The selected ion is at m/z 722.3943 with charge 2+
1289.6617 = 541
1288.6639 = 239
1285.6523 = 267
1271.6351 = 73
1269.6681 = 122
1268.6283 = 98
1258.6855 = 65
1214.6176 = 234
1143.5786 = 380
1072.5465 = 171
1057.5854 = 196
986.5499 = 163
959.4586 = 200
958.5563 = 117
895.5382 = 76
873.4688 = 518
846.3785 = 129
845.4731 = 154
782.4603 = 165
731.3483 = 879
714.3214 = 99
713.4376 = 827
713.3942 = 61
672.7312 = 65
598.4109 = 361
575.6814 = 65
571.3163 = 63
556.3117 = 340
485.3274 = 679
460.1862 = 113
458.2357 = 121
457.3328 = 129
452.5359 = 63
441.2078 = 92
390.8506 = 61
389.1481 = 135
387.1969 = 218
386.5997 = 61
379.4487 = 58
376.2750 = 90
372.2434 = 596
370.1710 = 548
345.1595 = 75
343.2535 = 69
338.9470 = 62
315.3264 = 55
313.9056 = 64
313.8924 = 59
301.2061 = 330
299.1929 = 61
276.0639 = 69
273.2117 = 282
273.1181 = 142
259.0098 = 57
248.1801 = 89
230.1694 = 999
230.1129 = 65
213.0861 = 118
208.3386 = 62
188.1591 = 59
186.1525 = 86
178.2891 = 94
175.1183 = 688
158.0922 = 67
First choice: (tmt)-AALIDC(cam)LAPDR
Match confidence: 0.99
PTMs: a TMT 6/10/11-plex tag on the N-terminus and carbamidomethylation on C6
Elemental formula: C59[13C]4H107N16[15N]O19S
Theoretical neutral mass: 1442.7754 Da
Error: -1.0 ppm
Explained intensity: 74%
Identified fragments:
y1-17: 158.0922
y1: 175.1183
internal PD: 213.0861
intact tag: 230.1694
y2-17: 273.1181
a1: 273.2117
internal DC(cam): 276.0639
b1: 301.2061
internal C(cam)LA: 345.1595
y3-17: 370.1710
b2: 372.2434
y3: 387.1969
internal IDC(cam): 389.1481
y4-17: 441.2078
a3: 457.3328
y4: 458.2357
internal DC(cam)LA: 460.1862
b3: 485.3274
y5: 571.3163
b4: 598.4109
parent-18^2+: 713.3942
b5: 713.4376
y6-17: 714.3214
y6: 731.3483
a6: 845.4731
y7: 846.3785
b6: 873.4688
a7: 958.5563
y8: 959.4586
b7: 986.5499
b8: 1057.5854
y9: 1072.5465
y10: 1143.5786
b10: 1269.6681

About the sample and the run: Proteins were digested with trypsin. Acquisition instrument: Orbitrap Fusion Lumos.